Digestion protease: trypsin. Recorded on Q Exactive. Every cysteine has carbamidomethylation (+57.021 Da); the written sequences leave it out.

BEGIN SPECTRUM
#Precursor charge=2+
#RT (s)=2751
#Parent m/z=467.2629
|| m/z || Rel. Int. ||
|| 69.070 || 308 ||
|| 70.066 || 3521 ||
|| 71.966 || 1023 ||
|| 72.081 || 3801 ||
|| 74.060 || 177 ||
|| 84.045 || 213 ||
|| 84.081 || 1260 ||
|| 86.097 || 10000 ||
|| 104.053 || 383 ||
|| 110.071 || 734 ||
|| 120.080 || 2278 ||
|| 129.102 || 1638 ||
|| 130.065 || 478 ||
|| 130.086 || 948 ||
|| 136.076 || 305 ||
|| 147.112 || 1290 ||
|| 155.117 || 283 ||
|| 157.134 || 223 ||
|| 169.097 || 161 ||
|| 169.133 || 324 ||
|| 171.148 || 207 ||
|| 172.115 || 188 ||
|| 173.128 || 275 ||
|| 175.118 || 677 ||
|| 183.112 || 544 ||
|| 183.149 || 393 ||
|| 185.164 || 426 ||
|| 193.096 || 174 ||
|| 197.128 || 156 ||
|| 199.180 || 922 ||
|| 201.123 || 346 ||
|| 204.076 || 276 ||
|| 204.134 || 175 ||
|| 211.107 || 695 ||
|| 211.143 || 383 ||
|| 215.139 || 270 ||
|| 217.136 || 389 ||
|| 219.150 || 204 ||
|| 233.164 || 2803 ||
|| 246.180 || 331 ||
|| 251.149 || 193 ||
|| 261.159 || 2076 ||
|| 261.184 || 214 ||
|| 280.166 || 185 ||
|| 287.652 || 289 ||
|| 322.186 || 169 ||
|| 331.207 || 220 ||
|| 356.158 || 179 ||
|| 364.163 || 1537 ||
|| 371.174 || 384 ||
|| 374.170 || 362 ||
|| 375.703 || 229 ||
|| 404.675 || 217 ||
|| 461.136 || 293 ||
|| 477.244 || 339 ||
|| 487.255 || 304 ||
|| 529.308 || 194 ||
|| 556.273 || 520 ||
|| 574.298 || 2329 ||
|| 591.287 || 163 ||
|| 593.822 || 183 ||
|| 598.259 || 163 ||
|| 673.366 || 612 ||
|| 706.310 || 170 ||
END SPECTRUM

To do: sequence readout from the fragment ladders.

The precursor's neutral mass is 932.511 Da, given m/z 467.2629 and charge 2+.

y series from the C-terminal end, starting value H2O + H+ (19.018):
y1 147.112: +128.094 = K
y2 204.134: +57.022 = G
y3 364.163: +160.029 = C(+57.02)
y4 477.244: +113.081 = L/I
y5 574.298: +97.054 = P
y6 673.366: +99.068 = V
End of the y ladder to MH+: 260.15 = a gap that may be F + L/I (this step gives no order)

Combined: [260.15 Da]VPLCGK. These steps give only the mass of each gap. Mass does not tell L from I, so L stands for either.

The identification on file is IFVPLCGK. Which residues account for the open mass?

The gap of 260.15 is IF, calculated 260.152.
Its calculated mass is 932.515 Da, and the precursor gives 932.511.

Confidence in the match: confident
Peak identities:
m/z 147.112: y1
m/z 204.134: y2
m/z 364.163: y3
m/z 477.244: y4
m/z 574.298: y5
m/z 287.652: y5(2+)
m/z 673.366: y6
m/z 261.159: b2
m/z 129.102: y1-18
m/z 130.086: y1-17
m/z 233.164: a2
m/z 169.133: int. VP-28
m/z 183.149: int. PL-28
m/z 197.128: int. VP
m/z 211.143: int. PL
m/z 371.174: int. PLC
m/z 70.066: imm P
m/z 72.081: imm V
m/z 84.081: imm K-17
m/z 86.097: imm L/I
m/z 120.080: imm F